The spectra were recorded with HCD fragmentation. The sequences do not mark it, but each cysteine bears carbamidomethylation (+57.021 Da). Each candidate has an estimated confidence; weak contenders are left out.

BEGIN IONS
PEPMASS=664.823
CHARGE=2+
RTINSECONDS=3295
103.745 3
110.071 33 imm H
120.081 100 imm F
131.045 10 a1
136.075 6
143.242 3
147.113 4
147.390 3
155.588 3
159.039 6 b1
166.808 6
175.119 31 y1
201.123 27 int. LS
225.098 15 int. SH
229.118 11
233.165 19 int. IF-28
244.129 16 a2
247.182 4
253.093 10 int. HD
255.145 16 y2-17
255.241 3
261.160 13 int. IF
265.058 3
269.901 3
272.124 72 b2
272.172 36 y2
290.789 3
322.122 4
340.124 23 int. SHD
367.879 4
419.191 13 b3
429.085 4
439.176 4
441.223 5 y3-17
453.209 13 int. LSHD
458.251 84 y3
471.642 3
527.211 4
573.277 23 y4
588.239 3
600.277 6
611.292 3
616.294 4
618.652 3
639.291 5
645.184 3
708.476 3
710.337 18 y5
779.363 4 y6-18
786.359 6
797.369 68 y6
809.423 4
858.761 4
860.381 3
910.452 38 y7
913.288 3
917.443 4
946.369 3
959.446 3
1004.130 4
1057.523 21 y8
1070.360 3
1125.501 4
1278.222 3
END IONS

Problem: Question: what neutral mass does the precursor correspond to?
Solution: Neutral mass = 2 × (m/z − 1.00728) = 1327.631 Da.

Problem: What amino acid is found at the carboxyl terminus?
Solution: That is arginine (R).

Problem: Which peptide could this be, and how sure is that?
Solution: [+43.0058]-DIFLSHDWPR 99%

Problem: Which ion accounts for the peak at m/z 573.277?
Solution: The signal at m/z 573.277 is annotated y4: the last 4 residues (DWPR), charge 1+.

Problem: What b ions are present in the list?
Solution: b1, b2 and b3.

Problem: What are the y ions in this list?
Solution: y1, y2, y3, y4, y5, y6, y7 and y8.

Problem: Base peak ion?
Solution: m/z 120.081 is due to imm F, that is, the immonium ion of phenylalanine.